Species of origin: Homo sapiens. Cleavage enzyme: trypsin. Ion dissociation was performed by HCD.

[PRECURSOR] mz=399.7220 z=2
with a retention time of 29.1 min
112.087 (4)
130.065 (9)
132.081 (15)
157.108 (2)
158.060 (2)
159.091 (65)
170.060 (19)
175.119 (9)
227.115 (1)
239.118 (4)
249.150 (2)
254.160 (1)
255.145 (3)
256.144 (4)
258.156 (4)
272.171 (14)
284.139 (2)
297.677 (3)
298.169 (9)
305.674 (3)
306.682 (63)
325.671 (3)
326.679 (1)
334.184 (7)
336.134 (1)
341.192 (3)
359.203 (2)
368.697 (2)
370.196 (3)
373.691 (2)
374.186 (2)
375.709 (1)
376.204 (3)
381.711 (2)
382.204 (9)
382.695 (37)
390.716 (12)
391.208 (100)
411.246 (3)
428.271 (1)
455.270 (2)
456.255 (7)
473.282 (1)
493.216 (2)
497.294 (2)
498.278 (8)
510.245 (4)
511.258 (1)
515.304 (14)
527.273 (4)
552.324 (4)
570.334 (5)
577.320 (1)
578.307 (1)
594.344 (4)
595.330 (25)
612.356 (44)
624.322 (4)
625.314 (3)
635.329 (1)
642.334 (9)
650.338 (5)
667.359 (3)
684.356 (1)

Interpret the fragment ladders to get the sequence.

A neutral mass of 797.429 Da follows from the precursor at m/z 399.7220 with charge 2+.

y series (read from the C-terminus; start 19.018, water plus a proton):
y1 175.119: +156.101 = R
y2 272.171: +97.052 = P
y3 428.271: +156.100 = R
y4 515.304: +87.033 = S
y5 612.356: +97.052 = P
Last y ion to MH+: 186.08 = W

The b-ion series, read from the N-terminus, with a start of 1.007 (one proton):
b2 284.139: +283.132 = tentatively P + W, order unknown
b4 527.273: +243.134 = tentatively D + K, or R + S, order unknown
b5 624.322: +97.049 = P
Last b ion to whole peptide (MH+, less water): 156.10 = R

The match is WPSRPR (calculated mass 797.430 Da).

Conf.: 98%
Peak identities:
m/z 391.208: parent-NH3++
m/z 159.091: imm W
m/z 306.682: y_5++
m/z 612.356: y_5
m/z 595.330: y_5-NH3
m/z 272.171: y_2
m/z 515.304: y_4
m/z 390.716: parent-H2O++
m/z 298.169: y_5-NH3++
m/z 175.119: y_1
m/z 498.278: y_4-NH3
m/z 527.273: b_4
m/z 594.344: y_5-H2O
m/z 256.144: a_2
m/z 258.156: y_4++
m/z 112.087: imm R-NH3
m/z 510.245: b_4-NH3
m/z 624.322: b_5
m/z 341.192: int(PSR)
m/z 255.145: y_2-NH3
m/z 297.677: y_5-H2O++
m/z 411.246: y_3-NH3
m/z 497.294: y_4-H2O
m/z 157.108: y_1-H2O
m/z 284.139: b_2
m/z 249.150: y_4-H2O++
m/z 428.271: y_3
m/z 254.160: y_2-H2O